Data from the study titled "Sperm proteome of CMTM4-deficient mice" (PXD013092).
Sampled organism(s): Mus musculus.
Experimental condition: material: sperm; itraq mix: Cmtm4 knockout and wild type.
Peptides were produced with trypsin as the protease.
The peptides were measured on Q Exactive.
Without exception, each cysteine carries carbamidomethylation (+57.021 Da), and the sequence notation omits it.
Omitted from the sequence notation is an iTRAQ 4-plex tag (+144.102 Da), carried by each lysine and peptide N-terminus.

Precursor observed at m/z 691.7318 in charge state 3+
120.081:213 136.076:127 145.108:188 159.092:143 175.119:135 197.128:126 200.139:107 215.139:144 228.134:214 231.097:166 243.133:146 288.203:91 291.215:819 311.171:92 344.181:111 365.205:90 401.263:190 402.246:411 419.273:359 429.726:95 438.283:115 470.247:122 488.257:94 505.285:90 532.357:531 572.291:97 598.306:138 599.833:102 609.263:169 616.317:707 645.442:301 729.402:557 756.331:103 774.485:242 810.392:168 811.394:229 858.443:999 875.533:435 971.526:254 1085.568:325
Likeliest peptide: QNTQLELNITELLQK
Match confidence: 0.99
Modified residues: only the fixed ones | Matched intensity: 79% | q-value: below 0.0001 | Source protein: Cilia- and flagella-associated protein 57 (Cfap57, Q9D180) | Species: Mus musculus | Observed mass: 2072.174 Da
Peak annotations: 145.108 cleaved tag; 197.128 int(IT-H2O); 200.139 int(LN-CO); 215.139 int(IT); 228.134 int(LN); 231.097 int(TE); 243.133 int(LE); 291.215 y1; 344.181 int(ITE); 401.263 y2-H2O; 402.246 y2-NH3; 419.273 y2; 470.247 b3-H2O; 488.257 b3; 532.357 y3; 598.306 b4-H2O; 616.317 b4; 645.442 y4; 729.402 b5; 774.485 y5; 858.443 b6; 875.533 y6; 971.526 b7; 1085.568 b8